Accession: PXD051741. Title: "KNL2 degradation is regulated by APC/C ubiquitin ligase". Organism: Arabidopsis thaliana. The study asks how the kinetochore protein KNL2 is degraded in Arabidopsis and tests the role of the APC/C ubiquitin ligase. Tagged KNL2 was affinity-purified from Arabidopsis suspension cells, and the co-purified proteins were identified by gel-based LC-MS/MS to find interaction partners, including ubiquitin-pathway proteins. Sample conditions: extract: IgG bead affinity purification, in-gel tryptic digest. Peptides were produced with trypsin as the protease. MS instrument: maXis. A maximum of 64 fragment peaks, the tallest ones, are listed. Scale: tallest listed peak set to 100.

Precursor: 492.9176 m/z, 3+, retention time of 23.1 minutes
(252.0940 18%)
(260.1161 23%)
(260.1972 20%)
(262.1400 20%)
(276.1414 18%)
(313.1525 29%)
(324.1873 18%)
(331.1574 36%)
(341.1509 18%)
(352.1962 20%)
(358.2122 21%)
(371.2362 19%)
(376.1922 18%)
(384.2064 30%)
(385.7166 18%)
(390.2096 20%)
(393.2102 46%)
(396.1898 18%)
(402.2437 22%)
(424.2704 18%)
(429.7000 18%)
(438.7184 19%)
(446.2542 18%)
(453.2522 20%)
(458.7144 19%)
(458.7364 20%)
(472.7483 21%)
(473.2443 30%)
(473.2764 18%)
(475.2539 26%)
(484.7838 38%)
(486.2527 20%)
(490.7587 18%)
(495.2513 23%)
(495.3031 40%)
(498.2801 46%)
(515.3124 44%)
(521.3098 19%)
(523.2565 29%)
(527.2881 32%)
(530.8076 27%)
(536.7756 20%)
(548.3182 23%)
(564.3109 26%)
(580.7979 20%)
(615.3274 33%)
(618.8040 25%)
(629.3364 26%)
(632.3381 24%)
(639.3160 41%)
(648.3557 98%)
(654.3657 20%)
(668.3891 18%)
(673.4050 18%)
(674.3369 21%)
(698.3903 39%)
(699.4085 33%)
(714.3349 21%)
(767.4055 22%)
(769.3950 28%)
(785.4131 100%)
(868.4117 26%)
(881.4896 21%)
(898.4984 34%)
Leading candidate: M(ox)TTGATIHTTEGLK (prob. 90%)
Elemental formula: C61H105N17O23S; Precursor mass error: +1.3 ppm; Intensity explained: 25%; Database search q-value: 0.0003; Order taken from the database: M1-T3, G4-T6, T9-G12, L13-K14
Matched peaks: 260.1972 (y2), 352.1962 (internal TIH), 384.2064 (y7-H2O++), 393.2102 (y7++), 527.2881 (y10-NH3++), 564.3109 (y11++), 648.3557 (y6), 767.4055 (y7-H2O), 785.4131 (y7), 898.4984 (y8)